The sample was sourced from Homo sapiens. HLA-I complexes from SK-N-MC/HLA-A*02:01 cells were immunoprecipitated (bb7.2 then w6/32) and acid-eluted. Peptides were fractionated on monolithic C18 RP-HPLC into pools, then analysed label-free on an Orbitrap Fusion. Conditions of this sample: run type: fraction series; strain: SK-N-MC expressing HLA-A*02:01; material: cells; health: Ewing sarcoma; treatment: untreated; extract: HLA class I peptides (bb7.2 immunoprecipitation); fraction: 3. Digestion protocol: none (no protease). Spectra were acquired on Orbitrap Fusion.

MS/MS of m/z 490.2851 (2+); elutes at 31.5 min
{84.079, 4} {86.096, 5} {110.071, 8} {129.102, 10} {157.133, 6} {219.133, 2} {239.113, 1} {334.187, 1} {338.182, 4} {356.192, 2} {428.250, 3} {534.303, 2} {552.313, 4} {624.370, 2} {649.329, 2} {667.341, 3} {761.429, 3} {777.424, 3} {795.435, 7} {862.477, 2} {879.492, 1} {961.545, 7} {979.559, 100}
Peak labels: 219.133 is y2 | 356.192 is y3 | 552.313 is y5 | 667.341 is y6 | 795.435 is y7 | 428.250 is b4 | 624.370 is b6 | 761.429 is b7 | 862.477 is b8 | 338.182 is y3-18 | 534.303 is y5-18 | 649.329 is y6-18 | 777.424 is y7-18 | 157.133 is a2 | 979.559 is precursor | 334.187 is PVH internal | 84.079 is immonium K-17 | 86.096 is immonium L/I | 110.071 is immonium H
Rank 1: ALKDPVHTV
Reliability: 0.99
Cleavages seen: 6 of 8
Protein's organism: Homo sapiens
Observed mass: 978.556 Da
Order not fixed by the main ion series: A1-L2, P5-V6